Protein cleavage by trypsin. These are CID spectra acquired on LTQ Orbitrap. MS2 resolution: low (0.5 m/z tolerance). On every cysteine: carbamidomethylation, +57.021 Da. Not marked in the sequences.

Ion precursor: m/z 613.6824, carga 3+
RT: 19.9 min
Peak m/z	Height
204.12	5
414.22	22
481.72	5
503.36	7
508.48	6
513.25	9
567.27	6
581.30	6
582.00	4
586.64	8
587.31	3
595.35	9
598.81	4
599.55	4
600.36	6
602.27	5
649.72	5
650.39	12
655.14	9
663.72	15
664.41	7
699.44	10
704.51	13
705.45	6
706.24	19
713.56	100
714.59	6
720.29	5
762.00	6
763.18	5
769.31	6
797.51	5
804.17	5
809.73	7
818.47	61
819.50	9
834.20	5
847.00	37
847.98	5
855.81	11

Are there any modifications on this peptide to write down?
No modification to report.

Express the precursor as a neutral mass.
A neutral mass of 1838.025 Da follows from (m/z − 1.00728) × 3.

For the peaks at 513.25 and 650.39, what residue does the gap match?
The two peaks differ by 137.14; this matches histidine (H), residue mass 137.06.

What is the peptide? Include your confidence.
VTYRADKAGNIHVPIGK, probability 99%

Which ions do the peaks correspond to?
204.12 [y2]; 414.22 [y4]; 513.25 [y5]; 650.39 [y6]; 567.27 [y11^2+]; 706.24 [b6]; 834.20 [b7]; 481.72 [b9^2+]; 595.35 [b11^2+]; 663.72 [b12^2+]; 713.56 [b13^2+]; 762.00 [b14^2+]; 818.47 [b15^2+]; 847.00 [b16^2+]; 704.51 [b13-H2O^2+]; 586.64 [b11-H2O^2+ or b11-NH3^2+]; 655.14 [b12-H2O^2+ or b12-NH3^2+]

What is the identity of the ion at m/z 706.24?
m/z 706.24 is b6: the first 6 residues (VTYRAD), charge 1+.

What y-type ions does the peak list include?
y2, y4, y5, y6 and y11.